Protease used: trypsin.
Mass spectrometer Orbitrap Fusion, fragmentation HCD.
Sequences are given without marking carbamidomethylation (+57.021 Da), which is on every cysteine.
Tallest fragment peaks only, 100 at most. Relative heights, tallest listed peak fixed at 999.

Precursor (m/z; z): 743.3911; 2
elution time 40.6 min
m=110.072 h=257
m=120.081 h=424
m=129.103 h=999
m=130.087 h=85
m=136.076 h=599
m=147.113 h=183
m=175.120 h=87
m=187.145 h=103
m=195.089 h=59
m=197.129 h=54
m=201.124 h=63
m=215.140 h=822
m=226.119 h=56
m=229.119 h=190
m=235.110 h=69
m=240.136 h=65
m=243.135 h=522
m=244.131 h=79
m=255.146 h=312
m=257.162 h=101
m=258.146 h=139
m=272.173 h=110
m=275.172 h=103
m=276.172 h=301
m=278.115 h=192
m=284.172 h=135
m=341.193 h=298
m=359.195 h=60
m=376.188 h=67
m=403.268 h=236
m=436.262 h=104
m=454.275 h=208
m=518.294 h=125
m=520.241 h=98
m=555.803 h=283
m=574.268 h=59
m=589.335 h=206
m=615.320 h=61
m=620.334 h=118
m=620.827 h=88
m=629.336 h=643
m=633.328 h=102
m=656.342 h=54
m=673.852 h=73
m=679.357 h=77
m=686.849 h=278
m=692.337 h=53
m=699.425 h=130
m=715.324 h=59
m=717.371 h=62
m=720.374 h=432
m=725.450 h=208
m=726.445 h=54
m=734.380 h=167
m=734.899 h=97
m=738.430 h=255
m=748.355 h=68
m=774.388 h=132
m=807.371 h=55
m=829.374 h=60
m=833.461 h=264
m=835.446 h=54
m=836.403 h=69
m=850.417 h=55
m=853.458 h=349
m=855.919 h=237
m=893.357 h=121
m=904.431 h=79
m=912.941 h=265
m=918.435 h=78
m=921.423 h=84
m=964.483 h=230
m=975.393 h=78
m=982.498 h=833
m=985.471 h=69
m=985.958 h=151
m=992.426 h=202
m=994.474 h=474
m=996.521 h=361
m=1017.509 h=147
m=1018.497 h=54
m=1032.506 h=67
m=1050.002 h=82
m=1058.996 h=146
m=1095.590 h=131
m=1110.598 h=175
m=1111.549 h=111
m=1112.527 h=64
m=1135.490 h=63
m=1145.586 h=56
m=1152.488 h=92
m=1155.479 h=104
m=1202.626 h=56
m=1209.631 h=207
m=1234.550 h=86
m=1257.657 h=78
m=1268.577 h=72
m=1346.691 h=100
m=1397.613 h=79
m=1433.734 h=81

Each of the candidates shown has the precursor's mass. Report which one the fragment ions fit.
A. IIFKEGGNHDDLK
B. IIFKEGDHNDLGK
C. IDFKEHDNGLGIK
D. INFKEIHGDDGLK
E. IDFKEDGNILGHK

E

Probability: 99%
Labelled peaks: y1 (147.113) | y2 (284.172) | y3 (341.193) | y4 (454.275) | y7 (738.430) | y8 (853.458) | y9 (982.498) | y10 (1110.598) | y10^2+ (555.803) | y11 (1257.657) | y11^2+ (629.336) | y12^2+ (686.849) | b2 (229.119) | b3 (376.188) | b5 (633.328) | b6 (748.355) | b9 (1032.506) | b10 (1145.586) | y1-H2O (129.103) | y1-NH3 (130.087) | y8-H2O (835.446) | y9-H2O (964.483) | y11-H2O^2+ (620.334) | y11-NH3^2+ (620.827) | b5-H2O (615.320) | a2 (201.124) | p-H2O^2+ (734.380) | internal DFKE (520.241) | imm. H (110.072) | imm. F (120.081)